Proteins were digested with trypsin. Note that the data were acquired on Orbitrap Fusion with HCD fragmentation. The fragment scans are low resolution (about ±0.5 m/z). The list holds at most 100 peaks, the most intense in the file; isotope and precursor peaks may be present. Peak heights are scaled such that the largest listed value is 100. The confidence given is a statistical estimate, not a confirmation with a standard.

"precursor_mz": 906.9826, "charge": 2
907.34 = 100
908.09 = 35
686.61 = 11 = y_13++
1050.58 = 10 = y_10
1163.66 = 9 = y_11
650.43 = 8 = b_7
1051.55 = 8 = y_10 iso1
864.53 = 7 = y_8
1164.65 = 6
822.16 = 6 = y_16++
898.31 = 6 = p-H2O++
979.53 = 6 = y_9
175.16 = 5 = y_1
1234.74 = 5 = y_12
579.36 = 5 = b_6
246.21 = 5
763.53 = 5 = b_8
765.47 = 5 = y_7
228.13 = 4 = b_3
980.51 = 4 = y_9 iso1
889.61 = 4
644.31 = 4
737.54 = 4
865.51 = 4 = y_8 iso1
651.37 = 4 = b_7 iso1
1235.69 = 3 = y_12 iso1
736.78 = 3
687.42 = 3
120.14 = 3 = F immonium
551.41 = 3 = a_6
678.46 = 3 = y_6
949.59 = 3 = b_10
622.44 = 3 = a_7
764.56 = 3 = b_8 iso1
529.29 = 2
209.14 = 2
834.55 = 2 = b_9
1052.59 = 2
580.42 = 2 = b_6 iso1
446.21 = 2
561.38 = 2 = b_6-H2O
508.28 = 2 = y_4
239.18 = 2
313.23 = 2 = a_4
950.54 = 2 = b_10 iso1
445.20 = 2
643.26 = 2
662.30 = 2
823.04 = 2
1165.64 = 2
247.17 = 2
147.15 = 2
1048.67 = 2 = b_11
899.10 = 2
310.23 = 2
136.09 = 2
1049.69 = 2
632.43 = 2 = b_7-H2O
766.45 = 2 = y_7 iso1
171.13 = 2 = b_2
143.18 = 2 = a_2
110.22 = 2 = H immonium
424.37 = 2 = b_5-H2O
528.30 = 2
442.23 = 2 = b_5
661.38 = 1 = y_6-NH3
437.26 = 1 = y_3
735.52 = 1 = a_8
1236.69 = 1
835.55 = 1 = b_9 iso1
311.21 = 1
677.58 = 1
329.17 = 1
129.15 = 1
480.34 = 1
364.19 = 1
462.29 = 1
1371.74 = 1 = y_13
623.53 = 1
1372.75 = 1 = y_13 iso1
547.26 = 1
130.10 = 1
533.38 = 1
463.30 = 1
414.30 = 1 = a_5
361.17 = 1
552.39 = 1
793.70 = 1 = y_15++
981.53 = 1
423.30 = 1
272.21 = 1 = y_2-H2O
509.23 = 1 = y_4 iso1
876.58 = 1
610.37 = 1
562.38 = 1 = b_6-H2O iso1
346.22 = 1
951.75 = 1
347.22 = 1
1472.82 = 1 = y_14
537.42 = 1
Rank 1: GIGLTHALADVSGLAFDR (very high, 99%)
Molecular formula: C80H129N23O25
Precursor mass error: -1.3 ppm
Share of listed intensity explained: 43%
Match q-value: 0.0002
Stretches of unproven order: G1-I2, G13-L14, F16-D17